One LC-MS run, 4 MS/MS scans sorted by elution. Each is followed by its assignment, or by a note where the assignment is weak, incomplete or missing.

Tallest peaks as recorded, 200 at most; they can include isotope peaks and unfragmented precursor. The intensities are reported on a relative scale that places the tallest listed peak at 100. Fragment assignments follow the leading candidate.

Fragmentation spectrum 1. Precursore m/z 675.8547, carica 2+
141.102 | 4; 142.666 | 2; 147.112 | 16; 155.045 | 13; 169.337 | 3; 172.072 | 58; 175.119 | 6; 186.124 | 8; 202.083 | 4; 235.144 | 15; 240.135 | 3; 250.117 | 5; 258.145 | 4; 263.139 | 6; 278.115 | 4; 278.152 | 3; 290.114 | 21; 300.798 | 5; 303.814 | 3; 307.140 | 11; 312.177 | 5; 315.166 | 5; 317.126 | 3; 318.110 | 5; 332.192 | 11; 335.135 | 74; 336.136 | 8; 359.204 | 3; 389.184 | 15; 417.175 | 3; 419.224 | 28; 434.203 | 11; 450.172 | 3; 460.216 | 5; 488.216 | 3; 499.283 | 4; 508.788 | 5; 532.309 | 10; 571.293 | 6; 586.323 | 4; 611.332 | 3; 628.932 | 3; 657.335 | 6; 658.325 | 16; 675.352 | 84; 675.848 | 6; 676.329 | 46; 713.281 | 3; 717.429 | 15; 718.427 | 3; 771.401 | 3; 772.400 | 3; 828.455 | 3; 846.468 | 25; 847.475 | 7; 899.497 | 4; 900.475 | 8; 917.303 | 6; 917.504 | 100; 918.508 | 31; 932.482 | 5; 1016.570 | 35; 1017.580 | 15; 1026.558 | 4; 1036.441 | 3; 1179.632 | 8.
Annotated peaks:
| m/z | ion |
|---|---|
| 147.112 | y1 +K |
| 332.192 | y3 +GQ |
| 419.224 | y4 +S |
| 532.309 | y5 +I |
| 717.429 | y6 +K(+57.02) |
| 846.468 | y7 +E |
| 917.504 | y8 +A |
| 1016.570 | y9 +V |
| 508.788 | y9++ |
| 1179.632 | y10 +Y |
| 172.072 | b2 +GN |
| 335.135 | b3 +Y |
| 434.203 | b4 +V |
| 932.482 | b8 |
| 258.145 | y2-NH3 |
| 315.166 | y3-NH3 |
| 828.455 | y7-H2O |
| 899.497 | y8-H2O |
| 900.475 | y8-NH3 |
| 155.045 | b2-NH3 |
| 317.126 | b3-H2O |
| 318.110 | b3-NH3 |
| 417.175 | b4-NH3 |
| 488.216 | b5-NH3 |
| 307.140 | a3 |
| 235.144 | internal-YV-CO |
| 250.117 | internal-NY-CO |
| 263.139 | internal-YV |
| 278.115 | internal-NY |
| 499.283 | internal-AEK(+57.02)I |
| 336.136 | b3 iso1 |
| 718.427 | y6 iso1 |
| 847.475 | y7 iso1 |
| 918.508 | y8 iso1 |
| 1017.580 | y9 iso1 |
Sequences that fit: {"GNYVAEK(+57.02)ISGQK": 0.75}

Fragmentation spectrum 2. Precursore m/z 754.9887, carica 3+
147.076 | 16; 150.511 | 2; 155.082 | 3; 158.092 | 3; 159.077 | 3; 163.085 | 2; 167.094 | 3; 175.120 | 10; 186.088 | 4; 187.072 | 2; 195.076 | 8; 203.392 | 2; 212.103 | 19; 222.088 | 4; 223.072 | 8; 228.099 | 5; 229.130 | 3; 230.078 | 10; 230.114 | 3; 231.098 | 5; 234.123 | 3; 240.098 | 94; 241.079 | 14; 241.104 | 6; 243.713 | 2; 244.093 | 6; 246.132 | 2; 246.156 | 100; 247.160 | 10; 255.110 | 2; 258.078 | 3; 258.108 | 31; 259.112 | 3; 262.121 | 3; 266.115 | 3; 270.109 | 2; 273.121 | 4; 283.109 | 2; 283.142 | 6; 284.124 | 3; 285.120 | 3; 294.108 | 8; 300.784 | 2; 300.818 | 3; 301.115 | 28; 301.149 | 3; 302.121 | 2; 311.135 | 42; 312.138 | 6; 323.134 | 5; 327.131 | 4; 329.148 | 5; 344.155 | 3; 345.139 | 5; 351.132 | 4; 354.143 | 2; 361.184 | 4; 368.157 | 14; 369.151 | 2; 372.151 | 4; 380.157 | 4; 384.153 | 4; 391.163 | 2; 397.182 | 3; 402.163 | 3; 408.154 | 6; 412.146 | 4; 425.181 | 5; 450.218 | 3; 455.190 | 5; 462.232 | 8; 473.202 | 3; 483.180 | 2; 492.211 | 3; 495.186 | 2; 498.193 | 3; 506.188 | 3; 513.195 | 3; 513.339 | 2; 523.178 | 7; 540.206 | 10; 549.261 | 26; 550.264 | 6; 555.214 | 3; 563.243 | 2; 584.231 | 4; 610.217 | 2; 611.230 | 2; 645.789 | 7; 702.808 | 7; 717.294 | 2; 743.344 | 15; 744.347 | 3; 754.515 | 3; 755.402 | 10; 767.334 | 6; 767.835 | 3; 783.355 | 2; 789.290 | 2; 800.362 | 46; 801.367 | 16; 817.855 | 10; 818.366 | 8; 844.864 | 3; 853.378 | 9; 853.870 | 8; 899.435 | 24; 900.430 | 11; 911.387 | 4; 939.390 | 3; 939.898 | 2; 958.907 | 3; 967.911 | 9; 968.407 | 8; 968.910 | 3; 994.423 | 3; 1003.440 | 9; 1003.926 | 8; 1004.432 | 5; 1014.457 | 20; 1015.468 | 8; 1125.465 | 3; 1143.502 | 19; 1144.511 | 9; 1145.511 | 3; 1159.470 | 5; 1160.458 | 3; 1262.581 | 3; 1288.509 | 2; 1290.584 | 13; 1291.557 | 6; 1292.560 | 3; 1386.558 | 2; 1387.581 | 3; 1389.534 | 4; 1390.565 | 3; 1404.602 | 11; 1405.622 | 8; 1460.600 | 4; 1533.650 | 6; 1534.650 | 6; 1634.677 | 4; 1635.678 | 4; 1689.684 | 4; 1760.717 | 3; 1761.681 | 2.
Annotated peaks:
| m/z | ion |
|---|---|
| 175.120 | y1 +R |
| 246.156 | y2 +A |
| 361.184 | y3 +D |
| 462.232 | y4 +T |
| 549.261 | y5 +S |
| 743.344 | y6 +H(+57.02) |
| 800.362 | y7 +G |
| 899.435 | y8 +V |
| 450.218 | y8++ |
| 1014.457 | y9 +D |
| 1143.502 | y10 +E |
| 1290.584 | y11 +F |
| 645.789 | y11++ |
| 1404.602 | y12 +N |
| 702.808 | y12++ |
| 1533.650 | y13 +E |
| 767.334 | y13++ |
| 1634.677 | y14 +T |
| 817.855 | y14++ |
| 853.378 | y15++ +A |
| 939.390 | y17++ +GD |
| 967.911 | y18++ +G |
| 1003.440 | y19++ +A |
| 258.108 | b2 +EQ |
| 329.148 | b3 +A |
| 158.092 | y1-NH3 |
| 229.130 | y2-NH3 |
| 344.155 | y3-NH3 |
| 563.243 | y10-H2O++ |
| 1387.581 | y12-NH3 |
| 844.864 | y15-NH3++ |
| 958.907 | y18-H2O++ |
| 994.423 | y19-H2O++ |
| 240.098 | b2-H2O |
| 241.079 | b2-NH3 |
| 311.135 | b3-H2O |
| 368.157 | b4-H2O |
| 425.181 | b5-H2O |
| 540.206 | b6-H2O |
| 230.114 | a2 |
| 159.077 | internal-DA-CO |
| 186.088 | internal-AGG |
| 187.072 | internal-DA |
| 230.078 | internal-GGD |
| 231.098 | internal-TE |
| 234.123 | internal-NF-CO |
| 244.093 | internal-EN |
| 262.121 | internal-NF |
| 301.115 | internal-AGGD |
| 327.131 | internal-TEN-H2O |
| 345.139 | internal-TEN |
| 391.163 | internal-ENF |
| 492.211 | internal-TENF |
| 498.193 | internal-H(+57.02)STD |
| 506.188 | internal-NFED |
| 247.160 | y2 iso1 |
| 259.112 | b2 iso1 |
| 302.121 | internal-AGGD iso1 |
| 312.138 | b3-H2O iso1 |
| 550.264 | y5 iso1 |
| 744.347 | y6 iso1 |
| 767.835 | y13++ iso1 |
| 801.367 | y7 iso1 |
| 939.898 | y17++ iso1 |
| 968.407 | y18++ iso1 |
| 968.910 | y18++ iso2 |
| 1015.468 | y9 iso1 |
| 1144.511 | y10 iso1 |
| 1145.511 | y10 iso2 |
| 1534.650 | y13 iso1 |
| 1635.678 | y14 iso1 |
Sequences that fit: {"EQAGGDATENFEDVGH(+57.02)STDAR": 0.90}
Monoisotopic mass: 2261.9421 Da
Explained intensity: 71%
Stretches of unproven order: E1-Q2, G5-D6

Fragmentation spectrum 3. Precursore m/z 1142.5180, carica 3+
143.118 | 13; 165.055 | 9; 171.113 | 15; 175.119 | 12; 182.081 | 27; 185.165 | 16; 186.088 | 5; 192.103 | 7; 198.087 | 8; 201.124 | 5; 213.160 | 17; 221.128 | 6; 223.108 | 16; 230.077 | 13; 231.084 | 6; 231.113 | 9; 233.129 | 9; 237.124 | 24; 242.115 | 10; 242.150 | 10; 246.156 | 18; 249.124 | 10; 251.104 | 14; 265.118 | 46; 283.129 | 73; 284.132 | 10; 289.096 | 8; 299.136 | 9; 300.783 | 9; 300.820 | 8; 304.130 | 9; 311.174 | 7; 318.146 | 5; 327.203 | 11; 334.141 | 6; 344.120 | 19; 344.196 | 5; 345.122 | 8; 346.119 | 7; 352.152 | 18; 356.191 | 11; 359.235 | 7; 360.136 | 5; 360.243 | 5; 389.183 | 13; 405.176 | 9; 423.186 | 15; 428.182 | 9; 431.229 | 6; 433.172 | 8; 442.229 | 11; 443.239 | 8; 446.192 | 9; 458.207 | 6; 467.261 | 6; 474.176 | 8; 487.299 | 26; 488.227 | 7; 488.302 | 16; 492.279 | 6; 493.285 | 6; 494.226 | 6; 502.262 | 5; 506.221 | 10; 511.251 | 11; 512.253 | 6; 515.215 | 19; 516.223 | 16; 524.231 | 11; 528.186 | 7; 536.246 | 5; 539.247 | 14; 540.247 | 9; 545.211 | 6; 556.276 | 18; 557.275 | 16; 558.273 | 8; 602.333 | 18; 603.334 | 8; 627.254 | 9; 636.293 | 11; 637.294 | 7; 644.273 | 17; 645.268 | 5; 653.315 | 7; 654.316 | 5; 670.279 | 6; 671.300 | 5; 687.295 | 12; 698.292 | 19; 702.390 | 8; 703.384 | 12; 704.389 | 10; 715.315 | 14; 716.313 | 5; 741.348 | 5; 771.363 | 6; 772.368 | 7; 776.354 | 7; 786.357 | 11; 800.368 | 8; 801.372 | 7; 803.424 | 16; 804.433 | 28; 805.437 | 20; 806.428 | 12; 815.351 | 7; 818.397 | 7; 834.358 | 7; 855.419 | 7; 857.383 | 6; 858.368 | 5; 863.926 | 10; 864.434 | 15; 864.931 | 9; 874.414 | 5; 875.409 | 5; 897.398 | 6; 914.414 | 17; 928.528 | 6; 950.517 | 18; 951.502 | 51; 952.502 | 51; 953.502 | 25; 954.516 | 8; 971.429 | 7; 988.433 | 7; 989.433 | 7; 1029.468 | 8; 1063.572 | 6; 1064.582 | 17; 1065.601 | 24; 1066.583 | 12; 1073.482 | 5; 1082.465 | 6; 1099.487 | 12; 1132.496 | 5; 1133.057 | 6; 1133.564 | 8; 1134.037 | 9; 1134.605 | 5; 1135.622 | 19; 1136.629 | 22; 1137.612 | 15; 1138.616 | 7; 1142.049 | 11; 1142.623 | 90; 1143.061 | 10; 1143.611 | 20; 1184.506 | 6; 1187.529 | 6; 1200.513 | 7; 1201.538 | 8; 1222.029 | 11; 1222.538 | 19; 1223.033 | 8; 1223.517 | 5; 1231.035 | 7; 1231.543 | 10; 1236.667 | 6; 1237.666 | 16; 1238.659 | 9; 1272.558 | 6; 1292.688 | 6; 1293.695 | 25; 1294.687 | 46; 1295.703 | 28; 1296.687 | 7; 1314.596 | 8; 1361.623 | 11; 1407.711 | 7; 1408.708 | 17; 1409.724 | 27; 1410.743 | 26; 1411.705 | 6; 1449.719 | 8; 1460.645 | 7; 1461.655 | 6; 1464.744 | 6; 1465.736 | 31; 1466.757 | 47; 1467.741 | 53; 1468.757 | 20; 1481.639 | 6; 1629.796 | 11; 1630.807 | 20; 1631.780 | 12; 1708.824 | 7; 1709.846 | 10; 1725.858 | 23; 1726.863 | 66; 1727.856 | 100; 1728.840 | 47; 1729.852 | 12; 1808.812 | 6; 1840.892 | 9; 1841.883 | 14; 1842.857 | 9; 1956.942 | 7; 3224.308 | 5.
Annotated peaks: no ion series assigned
Sequences that fit: no confident match

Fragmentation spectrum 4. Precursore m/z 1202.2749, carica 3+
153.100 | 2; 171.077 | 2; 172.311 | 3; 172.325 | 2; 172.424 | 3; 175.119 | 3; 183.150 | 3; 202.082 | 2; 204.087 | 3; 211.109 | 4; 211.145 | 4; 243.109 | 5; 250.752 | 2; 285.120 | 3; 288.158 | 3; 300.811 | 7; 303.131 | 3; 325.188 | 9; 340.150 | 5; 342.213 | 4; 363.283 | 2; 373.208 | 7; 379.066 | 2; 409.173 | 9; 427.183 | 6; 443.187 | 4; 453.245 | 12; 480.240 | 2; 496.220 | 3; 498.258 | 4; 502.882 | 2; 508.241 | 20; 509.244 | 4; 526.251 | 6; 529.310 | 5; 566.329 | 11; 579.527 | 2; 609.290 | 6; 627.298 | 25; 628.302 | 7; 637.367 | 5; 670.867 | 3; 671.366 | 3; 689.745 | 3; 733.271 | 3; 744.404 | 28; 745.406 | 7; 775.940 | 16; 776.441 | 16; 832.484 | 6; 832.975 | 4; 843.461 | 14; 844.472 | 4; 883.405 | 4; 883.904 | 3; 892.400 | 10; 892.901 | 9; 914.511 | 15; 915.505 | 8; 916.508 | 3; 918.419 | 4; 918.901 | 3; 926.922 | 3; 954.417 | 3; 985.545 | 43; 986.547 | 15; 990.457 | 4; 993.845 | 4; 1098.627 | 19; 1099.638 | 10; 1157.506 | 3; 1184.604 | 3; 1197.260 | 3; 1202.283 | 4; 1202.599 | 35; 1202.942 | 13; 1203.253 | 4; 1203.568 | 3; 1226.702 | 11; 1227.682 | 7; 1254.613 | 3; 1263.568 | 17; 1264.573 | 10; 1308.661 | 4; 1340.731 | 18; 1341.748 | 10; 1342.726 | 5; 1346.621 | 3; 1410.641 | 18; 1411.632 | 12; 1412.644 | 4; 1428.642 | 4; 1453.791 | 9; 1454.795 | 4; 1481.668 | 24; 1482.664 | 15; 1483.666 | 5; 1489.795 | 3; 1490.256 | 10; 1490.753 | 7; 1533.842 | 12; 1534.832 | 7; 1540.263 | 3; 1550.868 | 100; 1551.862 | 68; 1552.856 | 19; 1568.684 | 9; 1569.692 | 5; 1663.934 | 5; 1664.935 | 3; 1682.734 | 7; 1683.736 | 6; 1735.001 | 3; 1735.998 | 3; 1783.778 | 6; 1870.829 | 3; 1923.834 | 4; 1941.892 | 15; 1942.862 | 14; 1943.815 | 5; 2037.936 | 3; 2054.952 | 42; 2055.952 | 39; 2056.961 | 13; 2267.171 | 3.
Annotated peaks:
| m/z | ion |
|---|---|
| 373.208 | y3 +PEK |
| 529.310 | y4 +R |
| 744.404 | y6 +SQ |
| 843.461 | y7 +V |
| 914.511 | y8 +A |
| 985.545 | y9 +A |
| 1098.627 | y10 +I |
| 1226.702 | y11 +Q |
| 1340.731 | y12 +N |
| 670.867 | y12++ |
| 1453.791 | y13 +I |
| 1550.868 | y14 +P |
| 775.940 | y14++ |
| 1663.934 | y15 +L |
| 832.484 | y15++ |
| 1735.001 | y16 +A |
| 1540.263 | y28++ |
| 211.109 | b2 +(-18.01)-EV |
| 340.150 | b3 +E |
| 427.183 | b4 +S |
| 526.251 | b5 +V |
| 627.298 | b6 +T |
| 990.457 | b9 +PEH |
| 1263.568 | b11 +C(+57.02)I |
| 1410.641 | b12 +F |
| 1481.668 | b13 +A |
| 1568.684 | b14 +S |
| 1682.734 | b15 +N |
| 1783.778 | b16 +T |
| 892.400 | b16++ |
| 1870.829 | b17 +S |
| 1941.892 | b18 +A |
| 2054.952 | b19 +L |
| 1533.842 | y14-NH3 |
| 409.173 | b4-H2O |
| 508.241 | b5-H2O |
| 609.290 | b6-H2O |
| 883.405 | b16-H2O++ |
| 926.922 | b17-H2O++ |
| 1923.834 | b18-H2O |
| 2037.936 | b19-NH3 |
| 498.258 | a5 |
| 183.150 | internal-LP-CO |
| 202.082 | internal-SN |
| 211.145 | internal-LP |
| 243.109 | internal-NQ |
| 285.120 | internal-SNT-H2O |
| 288.158 | internal-SVT |
| 303.131 | internal-SNT |
| 325.188 | internal-PIN |
| 453.245 | internal-PINQ |
| 566.329 | internal-PINQI |
| 637.367 | internal-PINQIA |
| 509.244 | b5-H2O iso1 |
| 628.302 | b6 iso1 |
| 671.366 | y12++ iso1 |
| 745.406 | y6 iso1 |
| 776.441 | y14++ iso1 |
| 844.472 | y7 iso1 |
| 883.904 | b16-H2O++ iso1 |
| 892.901 | b16++ iso1 |
| 986.547 | y9 iso1 |
| 1099.638 | y10 iso1 |
| 1264.573 | b11 iso1 |
| 1411.632 | b12 iso1 |
| 1412.644 | b12 iso2 |
| 1454.795 | y13 iso1 |
| 1482.664 | b13 iso1 |
| 1483.666 | b13 iso2 |
| 1551.862 | y14 iso1 |
| 1552.856 | y14 iso2 |
| 1569.692 | b14 iso1 |
| 1664.935 | y15 iso1 |
| 1683.736 | b15 iso1 |
| 1735.998 | y16 iso1 |
| 2055.952 | b19 iso1 |
| 2056.961 | b19 iso2 |
Sequences that fit: {"(-18.01)-EVESVTPEHC(+57.02)IFASNTSALPINQIAAVSQRPEK": 0.75}

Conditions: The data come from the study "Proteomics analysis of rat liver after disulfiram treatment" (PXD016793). Sample organism: Rattus norvegicus. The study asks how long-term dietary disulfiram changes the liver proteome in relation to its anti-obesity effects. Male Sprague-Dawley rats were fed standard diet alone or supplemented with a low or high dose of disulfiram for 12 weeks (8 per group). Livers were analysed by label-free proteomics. The sample was digested using trypsin. The measurements used Q Exactive as the mass spectrometer and HCD for fragmentation.